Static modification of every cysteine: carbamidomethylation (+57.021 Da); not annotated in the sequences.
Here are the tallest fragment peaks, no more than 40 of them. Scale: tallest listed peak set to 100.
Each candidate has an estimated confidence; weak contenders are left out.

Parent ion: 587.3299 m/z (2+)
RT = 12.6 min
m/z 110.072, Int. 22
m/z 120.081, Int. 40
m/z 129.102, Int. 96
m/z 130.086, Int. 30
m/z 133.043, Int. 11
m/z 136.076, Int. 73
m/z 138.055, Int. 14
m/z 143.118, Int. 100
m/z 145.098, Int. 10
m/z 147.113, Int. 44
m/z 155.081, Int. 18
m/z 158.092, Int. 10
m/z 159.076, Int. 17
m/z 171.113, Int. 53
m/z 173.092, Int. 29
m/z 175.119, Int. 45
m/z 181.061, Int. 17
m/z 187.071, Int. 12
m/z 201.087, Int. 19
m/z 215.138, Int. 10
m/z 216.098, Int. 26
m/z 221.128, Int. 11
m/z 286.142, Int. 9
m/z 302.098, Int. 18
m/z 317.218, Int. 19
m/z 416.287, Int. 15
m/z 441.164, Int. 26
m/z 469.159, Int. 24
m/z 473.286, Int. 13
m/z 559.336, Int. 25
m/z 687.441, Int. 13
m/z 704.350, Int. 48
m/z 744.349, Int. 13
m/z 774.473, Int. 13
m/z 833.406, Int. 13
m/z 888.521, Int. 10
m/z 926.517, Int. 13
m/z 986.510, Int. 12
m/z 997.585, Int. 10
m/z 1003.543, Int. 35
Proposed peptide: AVDNSGTIVGIK
Confidence: 99%
Monoisotopic mass: 1172.6401 Da
Mass error: +4.4 ppm
Share of listed intensity explained: 43%
Bonds covered: 7 of 11
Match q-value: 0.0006
Protein: Proteasome subunit alpha type (LOC100838471, I1HI75)
Organism: Brachypodium distachyon
Observed mass: 1172.645 Da
Order taken from the database: A1-V2, G6-I8, G10-I11
Peak labels:
- a2+, 143.118
- y1-H2O+, 129.102
- b2+, 171.113
- y1+, 147.113
- y10+, 1003.543
- y1-NH3+, 130.086
- y3+, 317.218
- y4+, 416.287
- y7+, 687.441
- y8+, 774.473
- y10-NH3+, 986.510
- y9+, 888.521
- b3+, 286.142

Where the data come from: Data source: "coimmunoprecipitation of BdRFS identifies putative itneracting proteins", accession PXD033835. Source organism: Brachypodium distachyon. The sample: material: leaf; health: healthy; extract: co-immunoprecipitation eluate, in-gel trypsin digest. The enzyme used for digestion was trypsin. Mass spectrometer Q Exactive HF, fragmentation HCD.